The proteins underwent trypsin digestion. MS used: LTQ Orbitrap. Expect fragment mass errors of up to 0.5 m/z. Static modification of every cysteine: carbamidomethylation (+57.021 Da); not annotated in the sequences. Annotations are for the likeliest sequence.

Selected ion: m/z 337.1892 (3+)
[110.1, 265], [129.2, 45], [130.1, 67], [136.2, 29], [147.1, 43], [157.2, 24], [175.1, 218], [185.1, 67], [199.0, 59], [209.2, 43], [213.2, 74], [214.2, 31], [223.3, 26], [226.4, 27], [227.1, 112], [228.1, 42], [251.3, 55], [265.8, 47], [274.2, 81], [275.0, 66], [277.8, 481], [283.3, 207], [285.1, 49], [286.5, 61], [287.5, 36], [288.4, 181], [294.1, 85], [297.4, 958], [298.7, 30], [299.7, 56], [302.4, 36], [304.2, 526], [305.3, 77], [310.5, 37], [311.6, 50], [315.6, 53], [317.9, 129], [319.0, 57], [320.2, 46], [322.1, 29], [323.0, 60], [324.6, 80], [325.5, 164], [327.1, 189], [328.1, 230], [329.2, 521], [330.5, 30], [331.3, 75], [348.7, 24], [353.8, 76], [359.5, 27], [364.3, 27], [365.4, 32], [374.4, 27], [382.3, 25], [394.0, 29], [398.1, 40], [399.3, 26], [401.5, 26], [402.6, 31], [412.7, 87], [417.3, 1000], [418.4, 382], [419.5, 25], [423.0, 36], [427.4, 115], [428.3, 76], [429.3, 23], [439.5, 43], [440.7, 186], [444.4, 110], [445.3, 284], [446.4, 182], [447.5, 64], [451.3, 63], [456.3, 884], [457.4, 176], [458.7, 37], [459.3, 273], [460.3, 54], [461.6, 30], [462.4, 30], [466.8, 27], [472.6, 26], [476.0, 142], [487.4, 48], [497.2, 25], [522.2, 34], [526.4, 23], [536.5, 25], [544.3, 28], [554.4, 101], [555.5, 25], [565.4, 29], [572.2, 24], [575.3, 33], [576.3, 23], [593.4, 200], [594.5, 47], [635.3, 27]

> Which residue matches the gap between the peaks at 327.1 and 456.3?
The interval measures 129.2 and matches glutamate (E), residue mass 129.0.

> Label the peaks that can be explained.
110.1 → Imm-H
175.1 → y1
277.8 → y4++
288.4 → b5-H2O++
297.4 → b5++
304.2 → y2
327.1 → b3
417.3 → y3
427.4 → y7++
456.3 → b4
457.4 → b4 isotope
554.4 → y4
555.5 → y4 isotope
593.4 → b5
594.5 → b5 isotope

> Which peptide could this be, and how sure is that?
RGLEHLER - secure, 99%

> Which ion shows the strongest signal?
It is y3 at m/z 417.3: the last 3 residues (LER), charge 1+.

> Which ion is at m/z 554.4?
It is y4 at m/z 554.4: the last 4 residues (HLER), charge 1+.

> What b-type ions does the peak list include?
b3, b4 and b5.

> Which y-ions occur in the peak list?
y1, y2, y3, y4 and y7.